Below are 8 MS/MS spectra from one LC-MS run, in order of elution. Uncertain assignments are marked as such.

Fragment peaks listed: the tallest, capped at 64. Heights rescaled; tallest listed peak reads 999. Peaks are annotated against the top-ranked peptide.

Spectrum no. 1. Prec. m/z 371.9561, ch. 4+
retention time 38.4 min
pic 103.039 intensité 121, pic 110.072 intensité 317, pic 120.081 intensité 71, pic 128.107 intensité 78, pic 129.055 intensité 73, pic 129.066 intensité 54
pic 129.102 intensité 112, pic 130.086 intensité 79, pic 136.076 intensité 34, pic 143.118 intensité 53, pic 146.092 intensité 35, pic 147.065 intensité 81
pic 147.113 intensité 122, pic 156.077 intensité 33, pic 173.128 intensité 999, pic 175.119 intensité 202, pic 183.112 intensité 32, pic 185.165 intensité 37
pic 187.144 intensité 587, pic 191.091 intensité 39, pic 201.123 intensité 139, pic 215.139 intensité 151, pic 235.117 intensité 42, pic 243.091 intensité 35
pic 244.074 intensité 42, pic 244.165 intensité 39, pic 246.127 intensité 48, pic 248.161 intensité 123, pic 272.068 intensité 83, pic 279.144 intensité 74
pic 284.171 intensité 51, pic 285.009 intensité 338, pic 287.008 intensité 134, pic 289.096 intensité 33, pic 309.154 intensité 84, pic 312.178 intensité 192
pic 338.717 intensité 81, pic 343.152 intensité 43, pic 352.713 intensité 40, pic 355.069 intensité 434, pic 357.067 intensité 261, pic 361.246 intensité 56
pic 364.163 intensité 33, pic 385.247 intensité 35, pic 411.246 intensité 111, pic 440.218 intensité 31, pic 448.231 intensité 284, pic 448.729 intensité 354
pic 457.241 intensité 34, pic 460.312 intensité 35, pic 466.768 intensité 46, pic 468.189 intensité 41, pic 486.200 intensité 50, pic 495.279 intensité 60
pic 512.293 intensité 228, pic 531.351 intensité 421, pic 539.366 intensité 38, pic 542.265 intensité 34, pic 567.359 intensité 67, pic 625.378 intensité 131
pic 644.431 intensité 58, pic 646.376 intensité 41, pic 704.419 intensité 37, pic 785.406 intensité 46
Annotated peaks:
147.113 y1
284.171 y2
201.123 b2
567.359 b5
704.419 b6
352.713 b6^2
466.768 b8^2
495.279 b9^2
129.102 y1-H2O
130.086 y1-NH3
183.112 b2-H2O
173.128 a2
539.366 a5
110.072 imm H
Call: SLRPLHIDGPDHK
Match confidence: 65%

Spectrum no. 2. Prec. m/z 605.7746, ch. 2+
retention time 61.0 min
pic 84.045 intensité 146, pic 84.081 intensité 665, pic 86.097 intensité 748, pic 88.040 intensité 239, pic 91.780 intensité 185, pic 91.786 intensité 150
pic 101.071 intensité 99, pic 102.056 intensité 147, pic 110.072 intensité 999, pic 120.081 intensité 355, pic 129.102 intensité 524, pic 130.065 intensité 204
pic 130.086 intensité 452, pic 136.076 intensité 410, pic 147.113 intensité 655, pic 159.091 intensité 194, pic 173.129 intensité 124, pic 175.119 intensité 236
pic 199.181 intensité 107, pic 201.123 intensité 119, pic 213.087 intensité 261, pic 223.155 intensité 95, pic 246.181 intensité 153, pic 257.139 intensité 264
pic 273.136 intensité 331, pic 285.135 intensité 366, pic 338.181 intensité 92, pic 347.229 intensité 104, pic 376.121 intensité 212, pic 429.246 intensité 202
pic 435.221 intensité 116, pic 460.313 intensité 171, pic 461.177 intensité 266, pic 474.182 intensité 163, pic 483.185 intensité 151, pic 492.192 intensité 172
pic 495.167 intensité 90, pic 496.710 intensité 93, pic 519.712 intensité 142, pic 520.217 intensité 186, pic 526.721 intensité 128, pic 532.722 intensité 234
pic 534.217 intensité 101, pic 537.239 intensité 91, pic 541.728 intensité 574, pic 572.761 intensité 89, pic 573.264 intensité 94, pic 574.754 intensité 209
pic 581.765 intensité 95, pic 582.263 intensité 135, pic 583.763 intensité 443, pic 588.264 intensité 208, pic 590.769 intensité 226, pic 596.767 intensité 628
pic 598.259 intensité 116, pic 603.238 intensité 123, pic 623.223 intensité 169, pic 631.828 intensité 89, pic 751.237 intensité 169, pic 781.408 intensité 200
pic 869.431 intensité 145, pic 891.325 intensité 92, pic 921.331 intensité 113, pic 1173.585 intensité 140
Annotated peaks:
147.113 y1
246.181 y2
347.229 y3
460.313 y4
537.239 y9^2
285.135 b2
598.259 b5
751.237 b6
376.121 b6^2
483.185 b8^2
532.722 b9^2
129.102 y1-H2O
130.086 y1-NH3
474.182 b8-H2O^2
257.139 a2
596.767 prec-H2O^2
173.129 int(TV-CO)
201.123 int(TV)
84.045 imm E-H2O
84.081 imm K-NH3
86.097 imm L/I
102.056 imm E
110.072 imm H
120.081 imm F
Call: HFSPEDLTVK, carrying a calcium ion in place of two protons (+37.947 Da) at an undetermined site
Match confidence: 90%

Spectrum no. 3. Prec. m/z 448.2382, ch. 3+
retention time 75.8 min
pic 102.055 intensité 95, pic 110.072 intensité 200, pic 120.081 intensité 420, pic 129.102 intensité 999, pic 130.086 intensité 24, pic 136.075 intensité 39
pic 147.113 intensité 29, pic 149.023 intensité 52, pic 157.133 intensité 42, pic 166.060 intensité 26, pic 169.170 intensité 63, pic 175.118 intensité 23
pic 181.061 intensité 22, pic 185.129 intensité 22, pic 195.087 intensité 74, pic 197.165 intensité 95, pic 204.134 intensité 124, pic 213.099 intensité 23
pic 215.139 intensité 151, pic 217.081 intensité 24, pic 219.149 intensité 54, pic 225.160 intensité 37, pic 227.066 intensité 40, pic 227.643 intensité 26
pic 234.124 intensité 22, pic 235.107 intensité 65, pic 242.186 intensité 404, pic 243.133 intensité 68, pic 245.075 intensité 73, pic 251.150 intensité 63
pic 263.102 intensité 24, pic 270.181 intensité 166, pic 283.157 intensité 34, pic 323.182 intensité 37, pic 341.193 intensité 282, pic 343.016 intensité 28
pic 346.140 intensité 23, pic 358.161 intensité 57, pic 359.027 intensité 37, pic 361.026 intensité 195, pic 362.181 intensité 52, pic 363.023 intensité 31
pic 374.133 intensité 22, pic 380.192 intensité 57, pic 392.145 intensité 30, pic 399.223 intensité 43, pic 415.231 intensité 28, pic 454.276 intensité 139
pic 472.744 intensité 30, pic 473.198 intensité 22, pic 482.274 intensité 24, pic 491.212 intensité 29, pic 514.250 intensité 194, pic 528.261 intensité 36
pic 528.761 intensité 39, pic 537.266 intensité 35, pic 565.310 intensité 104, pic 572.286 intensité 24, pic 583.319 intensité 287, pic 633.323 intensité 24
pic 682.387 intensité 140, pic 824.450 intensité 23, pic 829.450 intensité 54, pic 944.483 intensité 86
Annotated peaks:
147.113 y1
204.134 y2
341.193 y3
454.276 y4
227.643 y4^2
583.319 y5
682.387 y6
829.450 y7
415.231 y7^2
944.483 y8
472.744 y8^2
537.266 y9^2
270.181 b2
399.223 b3
514.250 b4
130.086 y1-NH3
323.182 y3-H2O
565.310 y5-H2O
283.157 y5-H2O^2
528.261 y9-H2O^2
129.102 a1
242.186 a2
195.087 int(HG)
215.139 int(LE-CO)
217.081 int(ED-CO)
227.066 int(ED-H2O)
235.107 int(DF-CO)
243.133 int(LE)
245.075 int(ED)
251.150 int(IH)
263.102 int(DF)
358.161 int(LED)
362.181 int(EIH-H2O)
374.133 int(EDF-H2O)
380.192 int(EIH)
392.145 int(EDF)
491.212 int(EDFV)
102.055 imm E
110.072 imm H
120.081 imm F
528.761 y9-H2O^2 13C
Call: (+57.02)-VLEDFVEIHGK
Match confidence: 75%

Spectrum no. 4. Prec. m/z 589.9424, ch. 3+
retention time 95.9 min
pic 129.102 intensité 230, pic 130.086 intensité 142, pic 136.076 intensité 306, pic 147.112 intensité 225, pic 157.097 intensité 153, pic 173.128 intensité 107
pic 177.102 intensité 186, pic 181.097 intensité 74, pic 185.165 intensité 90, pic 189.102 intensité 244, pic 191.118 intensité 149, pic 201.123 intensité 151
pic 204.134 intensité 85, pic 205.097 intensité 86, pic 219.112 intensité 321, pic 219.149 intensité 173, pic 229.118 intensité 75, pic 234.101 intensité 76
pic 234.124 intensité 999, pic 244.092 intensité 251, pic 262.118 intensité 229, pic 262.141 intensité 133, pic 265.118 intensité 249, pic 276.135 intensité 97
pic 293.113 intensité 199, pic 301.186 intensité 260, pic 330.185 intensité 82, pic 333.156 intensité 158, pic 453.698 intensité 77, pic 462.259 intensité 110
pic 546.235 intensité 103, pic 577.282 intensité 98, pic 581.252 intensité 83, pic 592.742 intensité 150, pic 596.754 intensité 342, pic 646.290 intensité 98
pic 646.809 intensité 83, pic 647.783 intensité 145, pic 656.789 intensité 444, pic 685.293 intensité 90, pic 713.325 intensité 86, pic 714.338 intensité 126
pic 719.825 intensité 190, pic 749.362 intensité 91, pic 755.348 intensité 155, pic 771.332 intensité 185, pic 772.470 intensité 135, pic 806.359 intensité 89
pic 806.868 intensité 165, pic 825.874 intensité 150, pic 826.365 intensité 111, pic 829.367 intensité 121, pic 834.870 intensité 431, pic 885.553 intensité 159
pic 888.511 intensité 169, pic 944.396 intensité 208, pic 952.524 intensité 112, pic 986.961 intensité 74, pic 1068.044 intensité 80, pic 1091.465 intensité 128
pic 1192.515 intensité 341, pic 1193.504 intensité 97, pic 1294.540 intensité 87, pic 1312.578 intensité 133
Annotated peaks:
147.112 y1
204.134 y2
301.186 y3
1312.578 y12
656.789 y12^2
713.325 y13^2
806.359 y15^2
834.870 y16^2
157.097 b2
130.086 y1-NH3
647.783 y12-H2O^2
825.874 y16-H2O^2
826.365 y16-NH3^2
129.102 a2
244.092 int(GDA)
Call: VGDAIPSVEVFEGEPGK plus a calcium ion in place of two protons (+37.947 Da), site not determined
Match confidence: 40%

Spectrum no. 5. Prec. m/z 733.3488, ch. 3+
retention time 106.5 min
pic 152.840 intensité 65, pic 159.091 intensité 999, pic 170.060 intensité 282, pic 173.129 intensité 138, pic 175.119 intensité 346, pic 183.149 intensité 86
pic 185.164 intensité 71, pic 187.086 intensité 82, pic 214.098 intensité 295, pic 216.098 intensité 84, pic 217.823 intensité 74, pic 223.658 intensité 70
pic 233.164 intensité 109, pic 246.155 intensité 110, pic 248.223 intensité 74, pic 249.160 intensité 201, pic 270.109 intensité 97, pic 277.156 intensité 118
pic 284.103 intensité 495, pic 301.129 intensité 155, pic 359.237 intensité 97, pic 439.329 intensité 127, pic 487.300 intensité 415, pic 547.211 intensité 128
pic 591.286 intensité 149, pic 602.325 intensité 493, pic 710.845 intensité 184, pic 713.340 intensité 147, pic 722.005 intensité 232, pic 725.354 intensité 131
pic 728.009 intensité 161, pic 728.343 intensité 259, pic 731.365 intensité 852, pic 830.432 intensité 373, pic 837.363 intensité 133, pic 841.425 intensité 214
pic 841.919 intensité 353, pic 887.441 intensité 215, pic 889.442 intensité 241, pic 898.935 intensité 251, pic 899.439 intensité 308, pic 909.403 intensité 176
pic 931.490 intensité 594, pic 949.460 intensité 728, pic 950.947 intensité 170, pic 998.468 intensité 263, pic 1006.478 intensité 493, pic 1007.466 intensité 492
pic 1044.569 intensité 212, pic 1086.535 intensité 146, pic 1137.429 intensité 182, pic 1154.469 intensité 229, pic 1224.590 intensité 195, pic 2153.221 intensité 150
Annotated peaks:
175.119 y1
246.155 y2
359.237 y3
487.300 y4
602.325 y5
731.365 y6
830.432 y7
931.490 y8
1044.569 y9
898.935 y16^2
949.460 y17^2
1006.478 y18^2
301.129 b2
1154.469 b10
284.103 b2-NH3
216.098 int(NT)
159.091 imm W
899.439 y16^2 13C
Call: WNTDNTLGTEITVEDQLAR with a sodium ion in place of a proton (+21.982 Da) (unlocalised)
Match confidence: 90%

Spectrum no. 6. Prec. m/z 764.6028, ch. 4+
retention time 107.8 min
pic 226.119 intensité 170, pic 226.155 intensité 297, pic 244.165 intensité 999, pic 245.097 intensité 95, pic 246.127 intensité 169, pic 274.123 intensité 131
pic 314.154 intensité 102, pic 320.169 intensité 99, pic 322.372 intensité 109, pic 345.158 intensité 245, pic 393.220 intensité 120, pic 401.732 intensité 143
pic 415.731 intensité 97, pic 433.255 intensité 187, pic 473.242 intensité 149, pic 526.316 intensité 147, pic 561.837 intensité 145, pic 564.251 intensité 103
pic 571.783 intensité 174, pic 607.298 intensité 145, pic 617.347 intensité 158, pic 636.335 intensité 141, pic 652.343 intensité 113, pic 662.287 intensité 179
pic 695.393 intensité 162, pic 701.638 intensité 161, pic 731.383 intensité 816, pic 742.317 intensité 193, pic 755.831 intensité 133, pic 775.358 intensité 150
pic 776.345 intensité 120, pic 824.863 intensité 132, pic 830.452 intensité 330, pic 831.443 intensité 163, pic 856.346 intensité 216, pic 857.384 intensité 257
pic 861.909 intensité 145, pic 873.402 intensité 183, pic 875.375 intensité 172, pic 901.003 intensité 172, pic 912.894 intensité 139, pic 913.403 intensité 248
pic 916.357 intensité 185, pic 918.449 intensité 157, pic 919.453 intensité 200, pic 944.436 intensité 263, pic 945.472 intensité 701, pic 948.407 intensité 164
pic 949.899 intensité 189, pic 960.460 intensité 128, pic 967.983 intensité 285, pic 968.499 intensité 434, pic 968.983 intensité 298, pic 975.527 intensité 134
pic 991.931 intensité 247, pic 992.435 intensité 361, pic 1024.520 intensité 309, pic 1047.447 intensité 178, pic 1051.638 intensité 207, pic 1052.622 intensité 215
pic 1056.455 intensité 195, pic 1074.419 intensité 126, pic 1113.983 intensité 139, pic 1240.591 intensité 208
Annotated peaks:
244.165 y2
636.335 y6
856.346 y16^2
912.894 y17^2
948.407 y18^2
991.931 y19^2
320.169 b2
433.255 b3
617.347 b5
731.383 b6
830.452 b7
415.731 b7^2
945.472 b8
473.242 b8^2
226.155 y2-H2O
1047.447 y20-NH3^2
571.783 b10-H2O^2
607.298 b11-H2O^2
913.403 y17^2 13C
992.435 y19^2 13C
Call: YRLPSNVDQSALSC(+57.02)SLSADGM(+15.99)LTFSGPK, carrying a potassium ion in place of a proton (+37.956 Da) at an undetermined site
Match confidence: 40%

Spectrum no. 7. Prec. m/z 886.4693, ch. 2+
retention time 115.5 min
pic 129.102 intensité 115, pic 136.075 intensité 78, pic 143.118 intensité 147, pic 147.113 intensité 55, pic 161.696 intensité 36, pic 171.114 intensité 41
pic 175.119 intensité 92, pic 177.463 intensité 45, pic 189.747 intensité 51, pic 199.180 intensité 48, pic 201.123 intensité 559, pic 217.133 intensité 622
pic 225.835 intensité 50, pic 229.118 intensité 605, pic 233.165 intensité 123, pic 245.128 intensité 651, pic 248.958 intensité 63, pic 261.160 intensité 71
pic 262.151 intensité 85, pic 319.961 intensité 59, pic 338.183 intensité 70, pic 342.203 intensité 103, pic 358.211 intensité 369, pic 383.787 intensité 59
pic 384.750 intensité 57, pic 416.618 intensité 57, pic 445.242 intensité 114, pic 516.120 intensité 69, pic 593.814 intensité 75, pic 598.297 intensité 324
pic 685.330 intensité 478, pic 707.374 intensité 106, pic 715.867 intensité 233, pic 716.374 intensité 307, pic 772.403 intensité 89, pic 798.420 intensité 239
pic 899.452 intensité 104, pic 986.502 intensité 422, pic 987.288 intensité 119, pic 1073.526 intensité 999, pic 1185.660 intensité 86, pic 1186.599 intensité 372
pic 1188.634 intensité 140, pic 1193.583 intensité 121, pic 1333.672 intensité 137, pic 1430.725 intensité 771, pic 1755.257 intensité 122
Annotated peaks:
175.119 y1
338.183 y2
598.297 y4
685.330 y5
798.420 y6
899.452 y7
986.502 y8
1073.526 y9
1186.599 y10
593.814 y10^2
1333.672 y11
1430.725 y12
715.867 y12^2
772.403 y13^2
229.118 b2
342.203 b3
201.123 a2
217.133 int(PF-CO)
233.165 int(FL-CO)
245.128 int(PF)
261.160 int(FL)
358.211 int(LPF)
445.242 int(PFLS)
136.075 imm Y
716.374 y12^2 13C
Call: DLLPFLSSTISPYYR
Match confidence: 99%
Calculated mass: 1770.9192 Da; Mass error: +2.7 ppm; Matched intensity: 82%; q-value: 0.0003; Specificity: one end was not made by the enzyme; Order taken from the database: D1-L2, P12-Y13

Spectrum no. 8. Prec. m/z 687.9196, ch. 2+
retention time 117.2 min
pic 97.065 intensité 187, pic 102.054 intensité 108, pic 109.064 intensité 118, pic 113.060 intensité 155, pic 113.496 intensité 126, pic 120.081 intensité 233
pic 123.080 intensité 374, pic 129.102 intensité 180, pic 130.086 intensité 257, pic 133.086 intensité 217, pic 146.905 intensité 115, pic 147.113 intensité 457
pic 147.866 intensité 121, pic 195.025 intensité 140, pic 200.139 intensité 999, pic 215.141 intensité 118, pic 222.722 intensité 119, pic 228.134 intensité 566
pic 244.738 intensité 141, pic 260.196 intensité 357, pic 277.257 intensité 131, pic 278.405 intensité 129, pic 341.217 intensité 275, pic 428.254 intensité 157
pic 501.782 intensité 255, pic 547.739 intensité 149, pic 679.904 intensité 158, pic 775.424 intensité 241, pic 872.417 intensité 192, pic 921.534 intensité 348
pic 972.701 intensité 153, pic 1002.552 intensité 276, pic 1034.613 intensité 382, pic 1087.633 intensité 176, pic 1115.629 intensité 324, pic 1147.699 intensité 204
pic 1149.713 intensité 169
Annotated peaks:
147.113 y1
260.196 y2
921.534 y8
1034.613 y9
1147.699 y10
228.134 b2
341.217 b3
775.424 b7
1002.552 b9
1115.629 b10
129.102 y1-H2O
130.086 y1-NH3
200.139 a2
Call: NLLLAEVINIIK, carrying a sodium ion in place of a proton (+21.982 Da) at an undetermined site
Match confidence: 90%

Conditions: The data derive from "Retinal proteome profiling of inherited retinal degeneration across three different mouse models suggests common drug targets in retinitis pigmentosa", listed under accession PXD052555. This one is from Mus musculus. Sample conditions: material: retina; genotype: Pde6b rd10 homozygous; health: retinitis pigmentosa model; time: postnatal day 38; setting: dark rearing to postnatal day 28, then cyclic light rearing for 9 days; sex: female. The protein sample was treated with trypsin for digestion. MS/MS on Q Exactive, fragmentation by HCD.